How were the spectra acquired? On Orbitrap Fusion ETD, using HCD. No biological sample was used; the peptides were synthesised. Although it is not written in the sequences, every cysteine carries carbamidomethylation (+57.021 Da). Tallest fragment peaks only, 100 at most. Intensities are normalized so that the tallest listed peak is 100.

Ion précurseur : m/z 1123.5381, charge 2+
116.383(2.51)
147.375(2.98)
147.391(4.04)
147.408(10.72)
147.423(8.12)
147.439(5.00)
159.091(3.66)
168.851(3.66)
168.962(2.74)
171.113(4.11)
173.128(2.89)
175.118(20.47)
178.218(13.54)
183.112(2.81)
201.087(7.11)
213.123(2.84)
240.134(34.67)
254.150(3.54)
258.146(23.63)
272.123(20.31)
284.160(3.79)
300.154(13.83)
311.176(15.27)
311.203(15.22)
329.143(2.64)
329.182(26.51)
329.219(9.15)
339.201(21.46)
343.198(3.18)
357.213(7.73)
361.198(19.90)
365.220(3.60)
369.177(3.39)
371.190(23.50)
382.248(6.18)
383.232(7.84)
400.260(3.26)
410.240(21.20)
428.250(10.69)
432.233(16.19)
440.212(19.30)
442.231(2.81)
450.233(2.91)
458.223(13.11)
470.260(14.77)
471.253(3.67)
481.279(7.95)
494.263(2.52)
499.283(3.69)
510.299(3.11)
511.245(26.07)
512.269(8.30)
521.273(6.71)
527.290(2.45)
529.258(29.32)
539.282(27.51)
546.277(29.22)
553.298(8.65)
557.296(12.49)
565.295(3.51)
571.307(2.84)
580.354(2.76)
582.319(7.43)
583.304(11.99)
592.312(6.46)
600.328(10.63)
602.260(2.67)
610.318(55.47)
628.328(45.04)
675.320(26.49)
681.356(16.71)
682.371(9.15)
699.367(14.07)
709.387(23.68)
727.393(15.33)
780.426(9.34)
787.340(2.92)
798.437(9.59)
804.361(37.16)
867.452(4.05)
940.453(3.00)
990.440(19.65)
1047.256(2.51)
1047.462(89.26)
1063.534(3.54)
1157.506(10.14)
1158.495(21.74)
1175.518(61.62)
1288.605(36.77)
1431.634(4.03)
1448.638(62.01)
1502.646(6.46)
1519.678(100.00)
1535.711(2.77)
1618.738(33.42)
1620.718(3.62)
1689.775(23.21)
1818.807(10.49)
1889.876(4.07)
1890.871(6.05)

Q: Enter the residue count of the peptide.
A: 20 residues in total.

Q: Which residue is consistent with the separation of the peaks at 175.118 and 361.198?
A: Peak-to-peak difference 186.080; matches tryptophan (W), residue mass 186.079.

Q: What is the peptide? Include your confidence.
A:
- VGTVAEAVACIQGWEENAWR 0.99

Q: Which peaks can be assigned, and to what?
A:
159.091,immonium W
171.113,int VA
175.118,y1
201.087,int AE
240.134,b3-H2O
258.146,b3
272.123,int AEA
300.154,int VAE
329.182,int GTVA
329.219,a4
339.201,b4-H2O
357.213,b4
361.198,y2
371.190,int VAEA
400.260,a5
410.240,b5-H2O
428.250,b5
432.233,y3
539.282,b6-H2O
546.277,y4
557.296,b6
600.328,a7
610.318,b7-H2O
628.328,b7
675.320,y5
709.387,b8-H2O
727.393,b8
780.426,b9-H2O
787.340,y6-NH3
798.437,b9
804.361,y6
940.453,b10-H2O
990.440,y7
1047.462,y8
1157.506,y9-H2O
1158.495,y9-NH3
1175.518,y9
1288.605,y10
1448.638,y11
1502.646,y12-NH3
1519.678,y12
1618.738,y13
1689.775,y14
1818.807,y15